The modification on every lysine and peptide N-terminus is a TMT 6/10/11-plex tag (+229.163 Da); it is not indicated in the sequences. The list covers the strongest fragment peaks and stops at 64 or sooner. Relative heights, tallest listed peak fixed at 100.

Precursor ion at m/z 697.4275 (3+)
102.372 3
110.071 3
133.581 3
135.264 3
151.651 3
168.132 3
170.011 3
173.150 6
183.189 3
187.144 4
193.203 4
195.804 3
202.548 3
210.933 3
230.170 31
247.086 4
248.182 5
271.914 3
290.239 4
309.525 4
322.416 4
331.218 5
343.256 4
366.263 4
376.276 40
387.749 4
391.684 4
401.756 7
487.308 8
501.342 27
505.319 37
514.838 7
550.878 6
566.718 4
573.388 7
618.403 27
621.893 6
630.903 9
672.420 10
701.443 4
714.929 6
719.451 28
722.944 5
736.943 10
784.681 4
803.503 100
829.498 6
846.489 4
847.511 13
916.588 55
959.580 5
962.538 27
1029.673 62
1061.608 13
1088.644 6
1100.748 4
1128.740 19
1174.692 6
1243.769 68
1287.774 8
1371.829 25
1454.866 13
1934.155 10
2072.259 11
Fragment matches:
376.276 → y1
505.319 → y2
618.403 → y3
719.451 → y4
847.511 → y5
962.538 → y6
1061.608 → y7
1174.692 → y8
1287.774 → y9
331.218 → b1
803.503 → b3
916.588 → b4
1029.673 → b5
1128.740 → b6
1243.769 → b7
1371.829 → b8
736.943 → b9²⁺
487.308 → y2-H2O
701.443 → y4-H2O
829.498 → y5-H2O
1454.866 → b9-H2O
1100.748 → a6
230.170 → intact tag
Match: TKDLIVDQTIEK (confidence 0.85) / TKDLLVDQTIEK (confidence 0.15)
PTMs: only the fixed ones; Formula: C85[13C]12H167N18[15N]3O28; Calculated monoisotopic mass: 2089.2603 Da; Order not shown by the fragments: K2-D3

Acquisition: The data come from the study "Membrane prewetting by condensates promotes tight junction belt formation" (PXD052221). Species sampled: Canis lupus familiaris. Conditions of this sample: strain: MDCK-II. Protease: trypsin. Acquisition instrument: Orbitrap Fusion Lumos.